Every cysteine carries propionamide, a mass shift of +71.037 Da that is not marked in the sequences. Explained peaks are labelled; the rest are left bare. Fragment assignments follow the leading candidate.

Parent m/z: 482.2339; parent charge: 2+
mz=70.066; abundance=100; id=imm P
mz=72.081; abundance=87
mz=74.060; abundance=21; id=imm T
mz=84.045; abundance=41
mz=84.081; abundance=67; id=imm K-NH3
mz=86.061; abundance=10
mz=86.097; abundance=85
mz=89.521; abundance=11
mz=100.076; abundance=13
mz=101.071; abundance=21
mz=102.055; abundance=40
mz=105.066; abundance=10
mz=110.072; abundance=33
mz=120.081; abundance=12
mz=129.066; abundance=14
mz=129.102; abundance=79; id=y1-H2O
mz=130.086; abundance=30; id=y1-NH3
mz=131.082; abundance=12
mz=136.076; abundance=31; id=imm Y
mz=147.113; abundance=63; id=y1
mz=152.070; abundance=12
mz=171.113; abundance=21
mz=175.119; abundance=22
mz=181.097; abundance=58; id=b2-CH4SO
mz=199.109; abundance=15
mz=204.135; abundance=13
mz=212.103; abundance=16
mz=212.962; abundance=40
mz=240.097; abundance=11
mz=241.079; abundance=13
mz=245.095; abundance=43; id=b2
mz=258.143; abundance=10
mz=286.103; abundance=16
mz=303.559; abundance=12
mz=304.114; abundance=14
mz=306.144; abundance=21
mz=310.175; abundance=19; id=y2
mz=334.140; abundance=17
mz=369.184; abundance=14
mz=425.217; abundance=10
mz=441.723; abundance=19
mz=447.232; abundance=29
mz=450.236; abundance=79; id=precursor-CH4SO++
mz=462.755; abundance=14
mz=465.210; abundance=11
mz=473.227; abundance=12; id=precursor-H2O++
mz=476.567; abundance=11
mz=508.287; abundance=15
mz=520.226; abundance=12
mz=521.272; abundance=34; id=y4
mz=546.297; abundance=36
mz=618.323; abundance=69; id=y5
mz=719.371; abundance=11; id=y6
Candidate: M(ox)PTPPNYK (0.99)
Calculated mass: 962.4532 Da | Precursor mass error: +0.1 ppm | Matched intensity: 47% | Cleavages seen: 5 of 7 | Source protein: Transketolase (TKT, Q6B855) | Position in protein: 303-310 | Observed mass: 962.453 Da

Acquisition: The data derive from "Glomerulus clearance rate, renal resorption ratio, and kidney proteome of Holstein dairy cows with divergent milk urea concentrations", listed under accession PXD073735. Sample: Bos taurus. Cleavage enzyme: trypsin. The measurements were made on Q Exactive HF.